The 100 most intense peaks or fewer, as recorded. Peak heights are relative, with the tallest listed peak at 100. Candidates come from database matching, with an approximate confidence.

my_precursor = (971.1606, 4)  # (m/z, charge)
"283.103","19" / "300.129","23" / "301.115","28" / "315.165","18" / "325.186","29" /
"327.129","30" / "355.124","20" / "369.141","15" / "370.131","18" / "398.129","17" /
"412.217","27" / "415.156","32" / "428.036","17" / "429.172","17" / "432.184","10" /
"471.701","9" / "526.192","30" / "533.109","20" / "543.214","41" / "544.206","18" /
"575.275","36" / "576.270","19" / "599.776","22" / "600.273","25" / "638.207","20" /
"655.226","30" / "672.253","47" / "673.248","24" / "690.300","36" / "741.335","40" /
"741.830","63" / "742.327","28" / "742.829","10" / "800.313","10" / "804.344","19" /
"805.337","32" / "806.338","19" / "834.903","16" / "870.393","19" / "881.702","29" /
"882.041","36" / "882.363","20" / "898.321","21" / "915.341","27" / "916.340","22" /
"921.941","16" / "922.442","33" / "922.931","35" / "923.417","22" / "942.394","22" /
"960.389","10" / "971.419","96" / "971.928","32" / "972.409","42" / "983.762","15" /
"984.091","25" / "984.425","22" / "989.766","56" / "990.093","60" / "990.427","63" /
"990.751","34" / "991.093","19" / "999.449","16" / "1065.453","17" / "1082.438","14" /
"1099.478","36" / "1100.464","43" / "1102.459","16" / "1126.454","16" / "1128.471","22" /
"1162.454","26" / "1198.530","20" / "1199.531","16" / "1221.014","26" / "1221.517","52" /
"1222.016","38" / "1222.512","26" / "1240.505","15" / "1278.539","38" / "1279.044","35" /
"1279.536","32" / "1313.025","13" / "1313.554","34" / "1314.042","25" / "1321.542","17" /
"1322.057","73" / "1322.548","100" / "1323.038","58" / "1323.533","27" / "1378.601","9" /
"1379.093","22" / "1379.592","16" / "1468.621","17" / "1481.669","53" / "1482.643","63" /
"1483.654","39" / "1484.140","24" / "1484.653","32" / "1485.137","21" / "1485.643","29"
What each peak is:
ion	m/z
y5	575.275
y6 +D	690.300
y7 +N[+0.9840]	805.337
y8 +H	942.394
y8++	471.701
y10 +GT	1100.464
y11++ +V	600.273
y14 +PGE	1482.643
y14++	741.830
y16++ +KE	870.393
y18++ +EE	999.449
y20++ +EE	1128.471
y22++ +GE	1221.517
y23++ +N	1278.539
y24++ +S	1322.057
y24+++	881.702
y25++ +I	1378.601
y27+++ +PN	989.766
b3 +DQG	301.115
b4 +N	415.156
b5 +Q	543.214
b6 +E	672.253
b7 +Q	800.313
b8 +D	915.341
b10 +PN	1126.454
y3-H2O	315.165
y10-H2O	1082.438
y24-H2O++	1313.025
y24-NH3++	1313.554
b3-H2O	283.103
b4-NH3	398.129
b5-NH3	526.192
b6-NH3	655.226
b8-NH3	898.321
b22-NH3++	1240.505
internal QGN	300.129
internal PNI	325.186
internal DPN	327.129
internal PNIS	412.217
internal GNQE	429.172
y14++ 13C	742.327
y14++ 13C2	742.829
y7 13C	806.338
y24+++ 13C	882.041
b8 13C	916.340
y27+++ 13C	990.093
y27+++ 13C2	990.427
y22++ 13C	1222.016
y22++ 13C2	1222.512
y23++ 13C	1279.044
y23++ 13C2	1279.536
y24++ 13C	1322.548
y25++ 13C	1379.093
y25++ 13C2	1379.592
y14 13C	1483.654
y14 13C2	1484.653
Assignment: DQGNQEQDPNISNGEEEEEKEPGEVGTHN[+0.9840]DNQEGK, strong; else DQGNQEQDPNISNGEEEEEKEPGEVGTHNDN[+0.9840]QEGK, very weak
Modified residues: deamidation on N29
Theoretical neutral mass: 3880.6016 Da
Share of listed intensity explained: 61%
Bond coverage: 20 of 34
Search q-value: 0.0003

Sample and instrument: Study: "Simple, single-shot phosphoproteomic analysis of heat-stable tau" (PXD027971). Organisms in this study: Macaca mulatta and Rattus norvegicus. Conditions of this sample: material: dorsolateral prefrontal cortex; time: 15.5 years of age; age group: young; extract: heat-stable fraction, TiO2 phosphopeptide enrichment. Proteins were digested with trypsin. Recorded on Q Exactive.